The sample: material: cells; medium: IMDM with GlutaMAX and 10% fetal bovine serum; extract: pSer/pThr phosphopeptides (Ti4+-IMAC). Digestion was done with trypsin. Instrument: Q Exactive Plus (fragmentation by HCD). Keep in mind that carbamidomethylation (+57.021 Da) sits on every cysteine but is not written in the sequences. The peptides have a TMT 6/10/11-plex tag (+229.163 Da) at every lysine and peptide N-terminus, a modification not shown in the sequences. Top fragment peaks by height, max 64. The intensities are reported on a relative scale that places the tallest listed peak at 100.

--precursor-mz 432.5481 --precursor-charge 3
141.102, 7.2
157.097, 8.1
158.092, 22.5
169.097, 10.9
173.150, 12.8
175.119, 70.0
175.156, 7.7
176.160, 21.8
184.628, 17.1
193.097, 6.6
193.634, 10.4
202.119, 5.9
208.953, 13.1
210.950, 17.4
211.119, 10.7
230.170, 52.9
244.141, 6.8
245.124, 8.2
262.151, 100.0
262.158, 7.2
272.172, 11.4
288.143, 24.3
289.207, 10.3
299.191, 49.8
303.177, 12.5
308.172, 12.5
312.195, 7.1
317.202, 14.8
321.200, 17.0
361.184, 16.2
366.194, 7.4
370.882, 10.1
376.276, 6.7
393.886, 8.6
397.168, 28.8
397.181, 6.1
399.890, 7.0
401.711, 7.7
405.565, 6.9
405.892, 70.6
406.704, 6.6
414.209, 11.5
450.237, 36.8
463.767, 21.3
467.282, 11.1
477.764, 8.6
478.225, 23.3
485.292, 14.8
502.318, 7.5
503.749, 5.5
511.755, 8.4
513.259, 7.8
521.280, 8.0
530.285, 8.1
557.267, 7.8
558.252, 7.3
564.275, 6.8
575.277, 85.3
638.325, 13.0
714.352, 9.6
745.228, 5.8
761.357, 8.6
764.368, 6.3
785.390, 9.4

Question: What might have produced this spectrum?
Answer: S[Phospho]PARPSESR
Confidence: almost certain

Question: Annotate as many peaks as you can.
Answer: internal PA-CO 141.102; y1-NH3 158.092; internal PA 169.097; y1 175.119; whole tag 230.170; y2-H2O 244.141; y2-NH3 245.124; y2 262.151; y5^2 288.143; b4-H3PO4^2 312.195; b4^2 361.184; y6^2 366.194; b1 397.168; precursor-H3PO4^3 399.890; y7^2 401.711; y8^2 450.237; b3-H3PO4 467.282; y4 478.225; y5-H2O 557.267; y5-NH3 558.252; y5 575.277; internal PARPSE 638.325; y6-NH3 714.352; y7-NH3 785.390

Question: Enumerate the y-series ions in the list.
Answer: y1, y2, y4, y5, y6, y7 and y8.